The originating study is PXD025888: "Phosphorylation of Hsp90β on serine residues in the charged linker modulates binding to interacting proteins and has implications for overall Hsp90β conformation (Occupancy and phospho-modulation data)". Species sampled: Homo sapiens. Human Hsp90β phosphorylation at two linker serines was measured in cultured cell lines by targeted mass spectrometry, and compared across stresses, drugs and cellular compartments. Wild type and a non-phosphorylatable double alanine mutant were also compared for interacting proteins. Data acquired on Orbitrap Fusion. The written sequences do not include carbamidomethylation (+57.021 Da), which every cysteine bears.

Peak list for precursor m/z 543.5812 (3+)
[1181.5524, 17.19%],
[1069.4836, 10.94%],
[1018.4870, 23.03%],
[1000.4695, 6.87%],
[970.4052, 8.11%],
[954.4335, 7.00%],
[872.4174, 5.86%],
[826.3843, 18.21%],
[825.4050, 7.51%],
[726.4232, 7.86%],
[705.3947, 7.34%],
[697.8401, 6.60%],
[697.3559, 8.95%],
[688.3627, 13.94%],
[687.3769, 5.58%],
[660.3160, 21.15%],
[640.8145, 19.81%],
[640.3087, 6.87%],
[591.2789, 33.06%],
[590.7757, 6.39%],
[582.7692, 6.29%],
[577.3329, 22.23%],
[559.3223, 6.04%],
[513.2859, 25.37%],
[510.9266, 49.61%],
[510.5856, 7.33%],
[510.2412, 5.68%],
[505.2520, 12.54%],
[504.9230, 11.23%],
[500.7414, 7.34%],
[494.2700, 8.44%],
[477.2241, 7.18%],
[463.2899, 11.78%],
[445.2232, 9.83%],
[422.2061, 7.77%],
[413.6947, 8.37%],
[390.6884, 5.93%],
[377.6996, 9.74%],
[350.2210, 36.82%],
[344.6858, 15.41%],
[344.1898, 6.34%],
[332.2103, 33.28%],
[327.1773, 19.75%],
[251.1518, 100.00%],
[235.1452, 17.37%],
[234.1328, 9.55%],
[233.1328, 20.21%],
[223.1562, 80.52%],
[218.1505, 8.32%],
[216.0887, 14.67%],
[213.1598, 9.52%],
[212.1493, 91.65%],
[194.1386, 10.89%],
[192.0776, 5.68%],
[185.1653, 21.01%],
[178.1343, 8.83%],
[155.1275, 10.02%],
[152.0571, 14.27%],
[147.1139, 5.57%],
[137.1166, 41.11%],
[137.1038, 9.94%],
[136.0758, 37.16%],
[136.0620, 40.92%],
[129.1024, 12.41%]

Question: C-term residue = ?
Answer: Lysine (K)

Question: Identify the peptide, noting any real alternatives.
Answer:
1. HLVYES[Phospho]DQNK[Label:13C(6)15N(2)]DGK[Label:13C(6)15N(2)] [0.99]

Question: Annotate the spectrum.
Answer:
y1 155.1275
y2 212.1493
y3 327.1773
y4 463.2899
y5 577.3329
y6 705.3947
b2 251.1518
b3 350.2210
b4 513.2859
y1-H2O 137.1166
y2-H2O 194.1386
y5-H2O 559.3223
y6-H2O 687.3769
y6-NH3 688.3627
y6-H2O^2+ 344.1898
y6-NH3^2+ 344.6858
y8-NH3 970.4052
y8-H3PO4^2+ 445.2232
y9-H3PO4 1018.4870
y10-H3PO4 1181.5524
y10-H3PO4^2+ 591.2789
y11-H3PO4^2+ 640.8145
y12-H3PO4^2+ 697.3559
b3-H2O 332.2103
b7-H3PO4 826.3843
b7-H3PO4^2+ 413.6947
b8-H3PO4 954.4335
b11-H3PO4^2+ 660.3160
a2 223.1562
p-H3PO4^3+ 510.9266
int(LV-CO) 185.1653
int(LV) 213.1598
imm Y 136.0758